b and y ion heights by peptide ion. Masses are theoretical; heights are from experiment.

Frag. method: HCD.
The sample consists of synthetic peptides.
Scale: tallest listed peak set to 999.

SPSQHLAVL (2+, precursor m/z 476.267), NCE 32
132.102 : 410 y1 / 185.092 : 200 b2 / 231.170 : 320 y2 / 269.124 : 70 b5++ / 272.124 : 20 b3 / 325.666 : 410 b6++ / 361.185 : 470 b7++ / 400.183 : 30 b4 / 410.719 : 50 b8++ / 432.751 : 90 y8++ /
537.242 : 500 b5 / 552.350 : 40 y5 / 650.326 : 370 b6 / 721.363 : 999 b7 / 767.441 : 80 y7 / 820.431 : 190 b8

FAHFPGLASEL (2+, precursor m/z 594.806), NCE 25
132.102 : 280 y1 / 261.145 : 210 y2 / 348.177 : 260 y3 / 356.172 : 150 b3 / 385.703 : 60 b7++ / 419.214 : 110 y4 / 421.221 : 300 b8++ / 464.737 : 290 b9++ / 503.240 : 390 b4 / 529.259 : 380 b10++ /
600.293 : 20 b5 / 657.314 : 90 b6 / 686.372 : 160 y7 / 770.398 : 470 b7 / 833.440 : 30 y8 / 841.436 : 999 b8 / 928.468 : 569 b9 / 970.499 : 20 y9 / 1041.536 : 20 y10 / 1057.510 : 519 b10

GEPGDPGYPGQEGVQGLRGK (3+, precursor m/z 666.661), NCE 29
187.071 : 85 b2 / 204.134 : 11 y2 / 329.703 : 21 y6++ / 360.235 : 21 y3 / 379.238 : 11 y7++ / 407.748 : 32 y8++ / 456.173 : 21 b5 / 530.341 : 74 y5 / 564.810 : 11 y11++ / 613.336 : 489 y12++ /
658.399 : 96 y6 / 694.868 : 64 y13++ / 723.378 : 53 y14++ / 757.468 : 21 y7 / 771.905 : 999 y15++ / 814.489 : 74 y8 / 829.418 : 85 y16++ / 857.929 : 128 y17++ / 906.455 : 202 y18++ / 943.532 : 53 y9 /
1055.443 : 21 b11 / 1128.612 : 21 y11 / 1225.665 : 128 y12

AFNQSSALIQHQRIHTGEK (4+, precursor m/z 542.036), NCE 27
147.113 : 110 y1 / 219.113 : 390 b2 / 333.156 : 50 b3 / 434.225 : 100 y4 / 449.581 : 40 y11+++ / 461.214 : 40 b4 / 484.767 : 30 y8++ / 487.276 : 40 y12+++ / 510.955 : 100 y13+++ / 539.966 : 190 y14+++ /
553.297 : 200 y9++ / 568.976 : 609 y15+++ / 571.283 : 30 y5 / 611.655 : 170 b16+++ / 617.326 : 300 y10++ / 649.677 : 599 y17+++ / 673.677 : 40 b18+++ / 673.868 : 310 y11++ / 684.367 : 20 y6 / 698.699 : 70 y18+++ /
730.410 : 230 y12++ / 765.929 : 250 y13++ / 809.445 : 480 y14++ / 852.961 : 999 y15++ / 916.979 : 60 b16++

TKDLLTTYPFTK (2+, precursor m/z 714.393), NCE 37
147.113 : 90 y1 / 230.150 : 290 b2 / 248.160 : 270 y2 / 345.177 : 260 b3 / 395.229 : 80 y3 / 458.261 : 100 b4 / 492.282 : 999 y4 / 571.345 : 30 b5 / 655.345 : 170 y5 / 663.869 : 10 y11++ /
672.393 : 10 b6 / 756.393 : 100 y6 / 773.440 : 10 b7 / 857.440 : 230 y7 / 936.504 : 20 b8 / 970.524 : 130 y8 / 1083.609 : 60 y9 / 1180.625 : 10 b10 / 1198.635 : 120 y10

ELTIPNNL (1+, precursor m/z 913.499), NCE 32
243.134 : 90 b2 / 246.145 : 60 y2 / 344.182 : 170 b3 / 360.188 : 90 y3 / 457.241 : 999 y4 / 570.325 : 50 y5 / 782.404 : 10 b7

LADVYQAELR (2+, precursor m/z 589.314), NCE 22
175.119 : 60 y1 / 185.128 : 410 b2 / 288.203 : 90 y2 / 300.155 : 470 b3 / 390.206 : 60 y6++ / 399.224 : 340 b4 / 417.246 : 110 y3 / 439.740 : 10 y7++ / 488.283 : 250 y4 / 497.254 : 110 y8++ /
532.772 : 80 y9++ / 562.287 : 130 b5 / 616.341 : 410 y5 / 690.346 : 90 b6 / 761.383 : 30 b7 / 779.405 : 999 y6 / 878.473 : 200 y7 / 890.425 : 40 b8 / 993.500 : 669 y8 / 1003.509 : 20 b9 /
1064.537 : 160 y9